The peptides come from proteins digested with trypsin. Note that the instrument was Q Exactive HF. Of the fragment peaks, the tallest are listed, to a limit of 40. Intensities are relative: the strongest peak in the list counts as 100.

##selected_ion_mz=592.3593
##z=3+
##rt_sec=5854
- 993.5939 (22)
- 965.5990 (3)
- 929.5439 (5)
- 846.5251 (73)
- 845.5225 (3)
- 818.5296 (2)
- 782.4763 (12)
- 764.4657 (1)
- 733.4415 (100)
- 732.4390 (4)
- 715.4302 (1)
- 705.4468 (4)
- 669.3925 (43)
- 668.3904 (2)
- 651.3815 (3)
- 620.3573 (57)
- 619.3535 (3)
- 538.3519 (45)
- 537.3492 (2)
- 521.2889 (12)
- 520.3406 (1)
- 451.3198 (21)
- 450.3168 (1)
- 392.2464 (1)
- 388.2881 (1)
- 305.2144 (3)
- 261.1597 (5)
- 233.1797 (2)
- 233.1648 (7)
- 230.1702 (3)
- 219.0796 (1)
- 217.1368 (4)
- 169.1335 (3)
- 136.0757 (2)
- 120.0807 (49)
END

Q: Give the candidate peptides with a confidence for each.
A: (tmtpro)-SEVILFIMSK(tmtpro) (99%)

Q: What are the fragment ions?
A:
* 120.0807 = Imm-F
* 219.0796 = int. MS
* 233.1648 = int. LF-CO
* 261.1597 = int. LF
* 305.2144 = whole tag
* 392.2464 = b1
* 451.3198 = y1
* 520.3406 = y2-H2O
* 521.2889 = b2
* 538.3519 = y2
* 620.3573 = b3
* 651.3815 = y3-H2O
* 669.3925 = y3
* 705.4468 = a4
* 715.4302 = b4-H2O
* 733.4415 = b4
* 764.4657 = y4-H2O
* 782.4763 = y4
* 818.5296 = a5
* 846.5251 = b5
* 929.5439 = y5
* 965.5990 = a6
* 993.5939 = b6

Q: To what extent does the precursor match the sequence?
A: That is an error of +0.1 ppm, since the calculated m/z is 592.3593.